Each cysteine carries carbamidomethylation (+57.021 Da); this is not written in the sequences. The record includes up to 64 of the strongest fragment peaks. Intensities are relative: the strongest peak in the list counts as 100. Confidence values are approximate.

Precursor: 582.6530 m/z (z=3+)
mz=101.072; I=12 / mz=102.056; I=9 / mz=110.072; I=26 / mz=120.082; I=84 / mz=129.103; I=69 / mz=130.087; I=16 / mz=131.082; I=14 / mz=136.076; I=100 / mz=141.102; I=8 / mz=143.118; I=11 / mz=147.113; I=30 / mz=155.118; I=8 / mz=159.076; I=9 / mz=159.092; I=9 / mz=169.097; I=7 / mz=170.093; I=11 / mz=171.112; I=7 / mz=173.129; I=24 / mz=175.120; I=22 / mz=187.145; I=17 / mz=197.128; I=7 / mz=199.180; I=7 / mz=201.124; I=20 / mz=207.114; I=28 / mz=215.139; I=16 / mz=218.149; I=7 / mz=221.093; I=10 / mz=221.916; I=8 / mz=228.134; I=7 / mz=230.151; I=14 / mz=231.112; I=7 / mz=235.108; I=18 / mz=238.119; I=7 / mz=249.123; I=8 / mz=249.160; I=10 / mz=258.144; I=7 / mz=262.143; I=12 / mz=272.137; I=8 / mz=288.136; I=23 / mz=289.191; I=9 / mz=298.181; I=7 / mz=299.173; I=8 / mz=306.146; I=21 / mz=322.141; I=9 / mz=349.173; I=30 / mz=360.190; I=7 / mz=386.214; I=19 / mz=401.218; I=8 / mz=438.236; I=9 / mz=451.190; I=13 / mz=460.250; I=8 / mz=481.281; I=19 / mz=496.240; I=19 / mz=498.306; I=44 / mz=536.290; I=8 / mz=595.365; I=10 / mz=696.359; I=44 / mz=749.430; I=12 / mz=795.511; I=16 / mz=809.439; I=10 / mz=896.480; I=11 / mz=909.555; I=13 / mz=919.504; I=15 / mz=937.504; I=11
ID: KALNAPPGTSLISFSDK
Match confidence: very strong
Modifications: none
Theoretical neutral mass: 1744.9359 Da
Share of listed intensity explained: 43%
Bond coverage: 10 of 16
Protein: Alanine--glyoxylate aminotransferase (AGXT, P21549)
Species: Homo sapiens
Precursor neutral mass: 1744.937 Da
Peak annotations: 120.082 imm(F), 129.103 y1-18, 130.087 y1-17, 147.113 y1, 262.143 y2, 298.181 b6(2+), 299.173 int(ALN), 322.141 int(SFS), 349.173 y3, 460.250 b10-18(2+), 481.281 b5-17, 496.240 y4, 498.306 b5, 595.365 b6, 696.359 y6, 749.430 b8, 809.439 y7, 896.480 y8, 919.504 b10-18, 937.504 b10

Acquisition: Sample: Homo sapiens. Sample conditions: material: liver tissue; method: LC-MS/MS, Q Exactive HF. Peptide fragmentation: HCD.